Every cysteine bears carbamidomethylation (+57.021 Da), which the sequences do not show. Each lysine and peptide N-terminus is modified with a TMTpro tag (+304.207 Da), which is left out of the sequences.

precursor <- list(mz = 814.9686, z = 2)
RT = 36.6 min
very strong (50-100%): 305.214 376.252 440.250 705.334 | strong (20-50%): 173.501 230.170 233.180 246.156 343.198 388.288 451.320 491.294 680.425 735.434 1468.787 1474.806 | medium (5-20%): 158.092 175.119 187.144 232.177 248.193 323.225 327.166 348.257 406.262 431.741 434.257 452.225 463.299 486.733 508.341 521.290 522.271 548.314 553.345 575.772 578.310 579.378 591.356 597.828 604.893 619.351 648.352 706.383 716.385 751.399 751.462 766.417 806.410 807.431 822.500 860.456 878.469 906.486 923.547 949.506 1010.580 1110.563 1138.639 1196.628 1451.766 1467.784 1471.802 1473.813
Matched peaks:
305.214	cleaved tag
451.320	y1+
463.299	a1+
491.294	b1+
548.314	b2+
579.378	y2+
591.356	a3+
619.351	b3+
680.425	y3+
706.383	b4+
751.462	y4+
807.431	b5+
822.500	y5+
860.456	b6-H2O+
878.469	b6+
923.547	y6+
949.506	b7+
1010.580	y7+
1138.639	y9+
Top hit: WGASTAATQK
Posterior probability: 99%
Modifications: only the fixed ones
Molecular formula: C60[13C]14H119N15[15N]4O21
Calculated mass: 1627.9179 Da
Share of listed intensity explained: 30%
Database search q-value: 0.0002
Neutral mass: 1627.923 Da

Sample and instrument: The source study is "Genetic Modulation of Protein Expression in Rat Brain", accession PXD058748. Sample from Rattus norvegicus. Sample details: material: whole brain. The proteins were cleaved with trypsin. Mass spectrometer: Orbitrap Fusion. Fragmentation method: HCD.